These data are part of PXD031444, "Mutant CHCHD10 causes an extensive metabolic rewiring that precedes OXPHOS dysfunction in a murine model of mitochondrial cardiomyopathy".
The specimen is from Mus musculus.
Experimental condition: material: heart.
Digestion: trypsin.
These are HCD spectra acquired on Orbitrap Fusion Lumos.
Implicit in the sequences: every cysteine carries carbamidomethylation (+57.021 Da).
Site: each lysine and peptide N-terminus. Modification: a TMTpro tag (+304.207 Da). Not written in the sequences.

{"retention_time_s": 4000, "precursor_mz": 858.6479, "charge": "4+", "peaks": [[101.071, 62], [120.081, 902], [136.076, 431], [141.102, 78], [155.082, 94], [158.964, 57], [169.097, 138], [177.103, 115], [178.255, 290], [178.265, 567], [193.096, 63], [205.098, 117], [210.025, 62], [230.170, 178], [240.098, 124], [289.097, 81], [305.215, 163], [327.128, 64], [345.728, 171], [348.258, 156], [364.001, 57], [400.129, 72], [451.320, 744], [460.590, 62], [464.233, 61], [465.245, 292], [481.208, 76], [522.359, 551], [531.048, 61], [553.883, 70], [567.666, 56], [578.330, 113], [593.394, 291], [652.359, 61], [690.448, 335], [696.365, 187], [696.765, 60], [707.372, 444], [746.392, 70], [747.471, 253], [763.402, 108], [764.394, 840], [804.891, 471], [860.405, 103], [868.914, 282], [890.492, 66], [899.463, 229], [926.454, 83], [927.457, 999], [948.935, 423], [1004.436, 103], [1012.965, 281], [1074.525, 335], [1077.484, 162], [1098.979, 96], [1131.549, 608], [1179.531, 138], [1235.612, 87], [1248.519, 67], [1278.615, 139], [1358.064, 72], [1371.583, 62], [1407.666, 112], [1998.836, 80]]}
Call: CLEGYFGFEQCQGCRPCACGPAAK
How sure: 0.99
Could also be: none found
Modified residues: only the fixed ones
Monoisotopic mass: 3430.5635 Da
Error: -0.3 ppm
Share of listed intensity explained: 80%
Backbone bonds with an ion: 19 of 23
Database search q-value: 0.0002
Precursor neutral mass: 3430.562 Da
Annotation: imm Q = 101.071 | imm F = 120.081 | imm Y = 136.076 | int PA-28 = 141.102 | int GP = 155.082 | int PA = 169.097 | int FG-28 = 177.103 | int FG = 205.098 | int QC = 289.097 | whole tag = 305.215 | y4(2+) = 345.728 | y1 = 451.320 | b1 = 465.245 | int FGFE = 481.208 | y2 = 522.359 | b2 = 578.330 | y3 = 593.394 | y4 = 690.448 | y10(2+) = 696.365 | b3 = 707.372 | y5 = 747.471 | b4 = 764.394 | y12(2+) = 804.891 | y13-17(2+) = 860.405 | y13(2+) = 868.914 | a5 = 899.463 | b5 = 927.457 | y14(2+) = 948.935 | y15(2+) = 1012.965 | b6 = 1074.525 | y16(2+) = 1077.484 | b15(2+) = 1098.979 | b7 = 1131.549 | y18(2+) = 1179.531 | y9 = 1235.612 | b8 = 1278.615 | b20(2+) = 1371.583 | b9 = 1407.666